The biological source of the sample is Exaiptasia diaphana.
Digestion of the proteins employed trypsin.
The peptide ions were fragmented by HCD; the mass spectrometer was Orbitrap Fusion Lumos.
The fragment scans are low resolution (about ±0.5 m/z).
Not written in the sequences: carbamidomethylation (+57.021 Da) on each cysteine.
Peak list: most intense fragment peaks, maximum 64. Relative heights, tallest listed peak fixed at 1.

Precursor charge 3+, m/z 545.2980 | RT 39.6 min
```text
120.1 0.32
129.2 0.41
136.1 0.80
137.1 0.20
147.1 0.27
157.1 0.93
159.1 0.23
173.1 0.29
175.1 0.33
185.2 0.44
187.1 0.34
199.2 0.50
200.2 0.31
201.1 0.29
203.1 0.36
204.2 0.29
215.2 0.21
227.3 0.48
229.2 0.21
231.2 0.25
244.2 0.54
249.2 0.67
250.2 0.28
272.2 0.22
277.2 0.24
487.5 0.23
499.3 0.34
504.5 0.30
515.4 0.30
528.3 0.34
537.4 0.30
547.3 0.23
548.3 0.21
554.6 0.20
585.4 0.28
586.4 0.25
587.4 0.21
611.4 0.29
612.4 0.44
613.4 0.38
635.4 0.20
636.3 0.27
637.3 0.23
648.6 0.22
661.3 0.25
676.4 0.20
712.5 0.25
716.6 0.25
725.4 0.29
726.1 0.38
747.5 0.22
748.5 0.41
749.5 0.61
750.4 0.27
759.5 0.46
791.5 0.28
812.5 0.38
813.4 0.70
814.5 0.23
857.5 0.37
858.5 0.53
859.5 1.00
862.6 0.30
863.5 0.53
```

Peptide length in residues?
Residue count: 15.

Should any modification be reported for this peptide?
The answer is no.

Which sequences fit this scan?
AIEVLTHEEIPSAPK
Posterior probability: 99%

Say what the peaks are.
157.1 is a2, 244.2 is y2, 612.4 is y6, 185.2 is b2, 129.2 is y1-H2O, 499.3 is y5, 504.5 is y9^2, 725.4 is y13^2, 611.4 is y11^2, 147.1 is y1, 661.3 is y12^2

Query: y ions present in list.
y1, y2, y5, y6, y9, y11, y12 and y13.